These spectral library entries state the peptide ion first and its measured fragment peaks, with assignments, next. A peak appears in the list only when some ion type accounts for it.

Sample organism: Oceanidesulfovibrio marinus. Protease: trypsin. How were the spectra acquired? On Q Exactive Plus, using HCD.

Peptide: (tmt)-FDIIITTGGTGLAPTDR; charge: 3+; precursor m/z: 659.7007
120.08 | 12 "imm. F"
159.08 | 8 "internal TG"
175.12 | 39 "y_1"
185.09 | 11 "internal TT-H2O"
197.13 | 10 "internal IT-H2O"
198.09 | 6 "internal TGG-H2O"
203.10 | 4 "internal TT"
215.14 | 5 "internal IT"
216.10 | 6 "internal TGG"
230.17 | 13 "tag ion"
244.63 | 4 "y_4^2"
435.23 | 4 "y_9-H2O^2"
471.22 | 7 "y_4-NH3"
488.25 | 48 "y_4"
492.27 | 21 "b_2"
559.28 | 43 "y_5"
605.35 | 56 "b_3"
672.37 | 13 "y_6"
718.43 | 100 "b_4"
729.39 | 32 "y_7"
830.43 | 8 "y_8"
831.52 | 37 "b_5"
887.46 | 15 "y_9"
914.55 | 10 "b_6-H2O"
926.47 | 11 "y_10-H2O"
932.57 | 8 "b_6"
944.48 | 21 "y_10"
1027.51 | 5 "y_11-H2O"
1045.53 | 7 "y_11"
1146.57 | 6 "y_12"
Match confidence: 99%

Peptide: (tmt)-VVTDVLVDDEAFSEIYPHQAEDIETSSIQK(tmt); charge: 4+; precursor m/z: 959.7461
120.08 | 12 "imm. F"
230.17 | 8 "tag ion"
231.06 | 5 "internal DD"
235.12 | 5 "internal PH"
245.08 | 7 "internal DE"
309.21 | 4 "y_3^2"
316.11 | 5 "internal DEA"
329.24 | 3 "b_1"
330.13 | 9 "internal VDD"
360.10 | 17 "internal DDE"
376.28 | 44 "y_1"
431.14 | 8 "internal DDEA"
443.21 | 4 "internal LVDD"
459.17 | 5 "internal VDDE"
486.33 | 4 "y_2-H2O"
487.31 | 11 "y_2-NH3"
504.33 | 100 "y_2"
617.42 | 22 "y_3"
644.38 | 12 "b_4"
678.29 | 6 "internal PHQAED"
704.45 | 19 "y_4"
743.45 | 30 "b_5"
791.48 | 13 "y_5"
856.53 | 38 "b_6"
857.94 | 4 "y_13^2"
892.53 | 10 "y_6"
906.47 | 8 "y_14^2"
955.60 | 28 "b_7"
988.00 | 4 "y_15^2"
1021.57 | 6 "y_7"
1070.63 | 10 "b_8"
1152.58 | 7 "y_18^2"
1185.66 | 6 "b_9"
1226.12 | 4 "y_19^2"
1314.70 | 5 "b_10"
1351.65 | 6 "b_22^2"
1385.74 | 8 "b_11"
1449.76 | 3 "y_11"
Match confidence: 99%